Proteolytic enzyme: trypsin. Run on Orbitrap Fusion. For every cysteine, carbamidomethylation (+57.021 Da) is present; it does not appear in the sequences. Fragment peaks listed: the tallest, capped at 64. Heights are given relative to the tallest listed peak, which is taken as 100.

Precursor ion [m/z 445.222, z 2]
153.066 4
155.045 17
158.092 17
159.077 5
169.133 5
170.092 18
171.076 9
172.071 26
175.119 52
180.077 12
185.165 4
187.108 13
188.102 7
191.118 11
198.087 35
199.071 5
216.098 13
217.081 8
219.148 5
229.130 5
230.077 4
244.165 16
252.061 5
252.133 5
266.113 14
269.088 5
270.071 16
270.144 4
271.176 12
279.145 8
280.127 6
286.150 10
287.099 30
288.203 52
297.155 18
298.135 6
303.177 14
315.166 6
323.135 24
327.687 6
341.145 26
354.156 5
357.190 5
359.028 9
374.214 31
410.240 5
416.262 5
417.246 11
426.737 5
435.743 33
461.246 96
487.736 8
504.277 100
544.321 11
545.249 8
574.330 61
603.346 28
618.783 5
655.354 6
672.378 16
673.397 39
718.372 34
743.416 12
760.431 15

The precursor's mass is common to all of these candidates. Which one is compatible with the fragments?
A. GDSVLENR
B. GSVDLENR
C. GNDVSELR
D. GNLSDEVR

Option: C; peptide: GNDVSELR. Per candidate, the matched b and y ions number 1 for A, 1 for B, 8 for C and 3 for D.

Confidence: confident
What each peak is:
155.045 → b2-NH3
158.092 → y1-NH3
172.071 → b2
175.119 → y1
269.088 → b3-H2O
270.071 → b3-NH3
271.176 → y2-NH3
287.099 → b3
288.203 → y2
417.246 → y3
504.277 → y4
603.346 → y5
718.372 → y6
Probably co-isolated: QSVLSAGAR/2 at m/z 444.75, with b2 216.098, y3 303.177, b3 315.166, y4 374.214, y5 461.246, y6 574.330, y7 673.397, y8 760.431